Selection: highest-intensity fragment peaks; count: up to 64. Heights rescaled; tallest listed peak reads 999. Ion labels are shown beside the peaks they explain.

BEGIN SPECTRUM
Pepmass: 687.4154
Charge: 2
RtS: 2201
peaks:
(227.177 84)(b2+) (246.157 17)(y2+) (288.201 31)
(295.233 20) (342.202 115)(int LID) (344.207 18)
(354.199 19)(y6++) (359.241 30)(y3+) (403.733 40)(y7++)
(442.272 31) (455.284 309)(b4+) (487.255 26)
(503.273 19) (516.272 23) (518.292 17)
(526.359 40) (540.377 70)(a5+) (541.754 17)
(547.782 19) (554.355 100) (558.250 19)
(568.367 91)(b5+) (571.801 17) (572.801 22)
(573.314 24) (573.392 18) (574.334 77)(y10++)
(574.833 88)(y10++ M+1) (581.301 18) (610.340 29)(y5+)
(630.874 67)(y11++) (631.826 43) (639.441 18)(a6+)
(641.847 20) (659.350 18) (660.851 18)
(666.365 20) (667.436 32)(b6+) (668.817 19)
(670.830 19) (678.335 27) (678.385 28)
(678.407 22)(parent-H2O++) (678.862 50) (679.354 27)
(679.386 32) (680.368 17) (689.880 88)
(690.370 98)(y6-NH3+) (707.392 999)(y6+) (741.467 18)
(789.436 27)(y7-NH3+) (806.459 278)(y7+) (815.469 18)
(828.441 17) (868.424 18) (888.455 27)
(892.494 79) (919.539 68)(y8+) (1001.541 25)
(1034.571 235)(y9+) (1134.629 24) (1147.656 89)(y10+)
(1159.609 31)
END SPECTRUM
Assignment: LLIDIVPNHIAR (99%)
PTMs: none
Calculated monoisotopic mass: 1372.8191 Da
Precursor error: -2.1 ppm
Explained intensity: 71%
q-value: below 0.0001
Order taken from the database: N8-H9, A11-R12

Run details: This sample is of Flavobacterium sp. F52 origin. Experimental condition: strain: DSM2064 (UW101); material: whole cells; medium: minimal A medium with xyloglucan. Enzymatic digestion was performed using trypsin. The peptides were measured on Orbitrap Fusion.